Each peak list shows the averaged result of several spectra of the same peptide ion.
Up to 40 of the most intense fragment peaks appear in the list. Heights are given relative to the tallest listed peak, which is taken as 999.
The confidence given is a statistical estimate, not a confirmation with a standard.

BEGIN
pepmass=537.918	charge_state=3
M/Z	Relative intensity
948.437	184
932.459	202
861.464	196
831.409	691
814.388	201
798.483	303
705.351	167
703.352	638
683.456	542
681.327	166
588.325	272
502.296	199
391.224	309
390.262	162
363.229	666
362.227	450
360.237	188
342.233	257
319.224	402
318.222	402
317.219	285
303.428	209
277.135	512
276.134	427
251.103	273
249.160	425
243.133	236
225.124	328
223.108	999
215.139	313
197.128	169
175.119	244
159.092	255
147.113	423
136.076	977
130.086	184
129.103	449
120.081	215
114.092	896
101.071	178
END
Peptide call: SYLNWNETEN[Deamidated]KGR 0.85
Molecular formula: C69H102N20O25 | Order not fixed by the main ion series: S1-Y2, L3-W5, N6-E7, T8-N10, K11-G12
Interpreted peaks:
mz,ion
175.119,y1
360.237,y3
705.351,y6
948.437,y8
681.327,y11++
251.103,b2
223.108,a2
136.076,Y immonium
159.092,W immonium

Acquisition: Source organism: Escherichia coli. Fragmentation technique: HCD.